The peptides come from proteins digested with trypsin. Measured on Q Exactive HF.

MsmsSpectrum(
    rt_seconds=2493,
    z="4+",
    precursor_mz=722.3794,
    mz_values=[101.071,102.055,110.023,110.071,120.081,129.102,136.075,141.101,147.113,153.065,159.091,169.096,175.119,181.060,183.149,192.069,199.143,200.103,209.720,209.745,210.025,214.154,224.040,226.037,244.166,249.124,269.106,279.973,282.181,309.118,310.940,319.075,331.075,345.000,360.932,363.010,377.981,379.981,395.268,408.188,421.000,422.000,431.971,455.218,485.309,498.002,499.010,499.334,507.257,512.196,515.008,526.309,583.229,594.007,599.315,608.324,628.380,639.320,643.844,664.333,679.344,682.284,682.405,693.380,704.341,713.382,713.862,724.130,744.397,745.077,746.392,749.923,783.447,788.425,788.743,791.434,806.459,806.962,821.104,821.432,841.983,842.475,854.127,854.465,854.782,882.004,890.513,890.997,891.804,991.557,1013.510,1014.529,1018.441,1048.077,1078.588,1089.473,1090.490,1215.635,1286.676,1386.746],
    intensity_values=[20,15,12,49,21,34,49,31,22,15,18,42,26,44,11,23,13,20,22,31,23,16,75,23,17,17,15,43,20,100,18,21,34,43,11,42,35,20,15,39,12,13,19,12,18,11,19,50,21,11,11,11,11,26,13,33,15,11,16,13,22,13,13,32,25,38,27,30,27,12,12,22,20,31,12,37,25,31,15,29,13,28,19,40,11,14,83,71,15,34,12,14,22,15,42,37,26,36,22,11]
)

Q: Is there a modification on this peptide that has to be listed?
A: Yes. Mods: cyclisation to pyroglutamate on the N-terminus and oxidation on M6.

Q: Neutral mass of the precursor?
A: Neutral mass: 2885.488 Da; formula: (m/z − 1.00728) × 4.

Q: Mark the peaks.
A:
- y1 +K, 147.113
- y4 +PVR, 499.334
- y5 +E, 628.380
- y6 +Y, 791.434
- y7 +V, 890.513
- y8 +T, 991.557
- y9 +S, 1078.588
- y10 +H, 1215.635
- y10^2+, 608.324
- y11 +A, 1286.676
- y11^2+, 643.844
- y12^2+ +V, 693.380
- y13^2+ +I, 749.923
- y14^2+ +L, 806.459
- y15^2+ +A, 841.983
- y16^3+ +P, 594.007
- y20^3+, 744.397
- y1-18, 129.102
- y10-18^2+, 599.315
- y16-17^2+, 882.004
- b9-18, 1018.441
- b10-18, 1089.473
- internal-PAL, 282.181
- internal-PALI, 395.268
- imm. Q, 101.071
- imm. E, 102.055
- imm. H, 110.071
- imm. Y, 136.075
- y14^2+ iso1, 806.962

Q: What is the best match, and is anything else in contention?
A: [Gln->pyro-Glu]-QAQVVM[Oxidation]HDQAPALIVAHSTVYEPVRK (confidence 99%)

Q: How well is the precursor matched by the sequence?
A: The theoretical m/z is 722.3787, which gives an error of +0.9 ppm.

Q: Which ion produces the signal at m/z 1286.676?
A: m/z 1286.676 is assigned as y11, that is, the last 11 residues (AHSTVYEPVRK), charge 1+.